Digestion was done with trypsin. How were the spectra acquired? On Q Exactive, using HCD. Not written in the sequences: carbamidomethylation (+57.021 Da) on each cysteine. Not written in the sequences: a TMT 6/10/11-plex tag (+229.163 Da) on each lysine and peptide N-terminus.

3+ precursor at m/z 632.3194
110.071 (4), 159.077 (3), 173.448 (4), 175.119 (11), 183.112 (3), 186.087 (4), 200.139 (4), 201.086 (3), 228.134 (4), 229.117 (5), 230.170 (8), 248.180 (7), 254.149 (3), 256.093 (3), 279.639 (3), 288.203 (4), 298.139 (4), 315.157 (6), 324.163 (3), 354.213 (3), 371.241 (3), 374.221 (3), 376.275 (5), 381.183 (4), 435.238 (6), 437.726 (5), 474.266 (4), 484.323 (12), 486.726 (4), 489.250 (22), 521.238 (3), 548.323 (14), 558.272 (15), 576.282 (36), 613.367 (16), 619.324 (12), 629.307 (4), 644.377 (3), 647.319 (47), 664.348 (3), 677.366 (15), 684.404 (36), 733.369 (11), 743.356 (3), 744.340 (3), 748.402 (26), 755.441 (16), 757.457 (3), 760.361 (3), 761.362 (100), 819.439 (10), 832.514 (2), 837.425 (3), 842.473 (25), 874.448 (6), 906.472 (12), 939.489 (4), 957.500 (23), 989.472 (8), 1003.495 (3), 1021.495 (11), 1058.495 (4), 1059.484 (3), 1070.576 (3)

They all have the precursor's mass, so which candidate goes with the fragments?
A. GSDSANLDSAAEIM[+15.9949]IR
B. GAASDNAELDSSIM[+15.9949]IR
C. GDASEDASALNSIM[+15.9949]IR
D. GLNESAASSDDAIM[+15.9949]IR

Answer: A
b and y ions that find a matching peak: 16 for A, 5 for B, 4 for C and 4 for D.

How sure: 0.99
Assigned peaks: b6 = 761.362; b5 = 647.319; b4 = 576.282; y6-CH4SO = 684.404; y6 = 748.402; y8-CH4SO = 842.473; y9-CH4SO = 957.500; b3 = 489.250; y5-CH4SO = 613.367; y7-CH4SO = 755.441; y5 = 677.366; b4-H2O = 558.272; y4 = 548.323; a5 = 619.324; y8 = 906.472; y4-CH4SO = 484.323; a6 = 733.369; y1 = 175.119; y9 = 1021.495; y7 = 819.439; b8 = 989.472; intact tag = 230.170; y3 = 435.238; b7 = 874.448; internal LD = 229.117; y2 = 288.203; b5-H2O = 629.307; internal NL = 228.134; internal NL-CO = 200.139; b9-H2O = 1058.495; internal AN = 186.087; y3-CH4SO = 371.241; internal SA = 159.077; internal AE = 201.086; b2 = 374.221; b6-NH3 = 744.340; b9-NH3 = 1059.484; y9-H2O = 1003.495; b6-H2O = 743.356